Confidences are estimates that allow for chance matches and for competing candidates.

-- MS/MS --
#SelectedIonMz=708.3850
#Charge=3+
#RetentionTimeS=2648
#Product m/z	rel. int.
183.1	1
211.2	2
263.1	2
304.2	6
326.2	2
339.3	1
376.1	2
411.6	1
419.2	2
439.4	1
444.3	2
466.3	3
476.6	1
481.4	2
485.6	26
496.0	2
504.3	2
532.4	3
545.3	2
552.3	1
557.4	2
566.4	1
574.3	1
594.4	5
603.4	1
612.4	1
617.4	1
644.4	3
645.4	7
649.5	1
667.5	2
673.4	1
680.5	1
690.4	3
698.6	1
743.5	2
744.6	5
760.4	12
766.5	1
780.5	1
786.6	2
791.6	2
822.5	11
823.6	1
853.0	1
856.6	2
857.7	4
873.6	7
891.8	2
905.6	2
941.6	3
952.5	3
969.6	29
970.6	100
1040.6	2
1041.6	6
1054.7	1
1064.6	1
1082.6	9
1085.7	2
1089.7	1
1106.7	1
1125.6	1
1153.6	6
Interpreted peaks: y2 304.2, b5 466.3, b9++ 485.6, y4 532.4, b6 594.4, y5 645.4, b7-NH3 690.4, y6-NH3 743.5, y6 760.4, b8 822.5, b8 isotope 823.6, y7 873.6, b9 969.6, y8 970.6, y9 1041.6, b10 1082.6, b11 1153.6
Match: LPGVVQLDM[Oxidation]LAPLDLLDER, very high
Mods: oxidation on M9
Calculated mass: 2122.1344 Da
Precursor error: -0.6 ppm
Intensity explained: 74%
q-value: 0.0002
Measured neutral mass: 2122.133 Da

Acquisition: Cell pellet bead-beaten in RIPA buffer; proteins separated on 3-8% Tris-acetate gel, silver-stained, sliced by size range, reduced, alkylated, trypsin-digested in gel; nanoLC-MS/MS on Orbitrap Fusion Lumos. Recorded for this sample: run type: fraction series; organism: Candidatus Nanohaloarchaeum antarcticus with Halorubrum lacusprofundi (enrichment co-culture); material: cells (whole cell protein extract); extract: SDS-PAGE gel slice, in-gel trypsin digest; fraction: gel slice 52-95 kDa. Proteins were digested with trypsin. The spectra were recorded on Orbitrap Fusion Lumos. The fragment scans are low resolution (about ±0.5 m/z).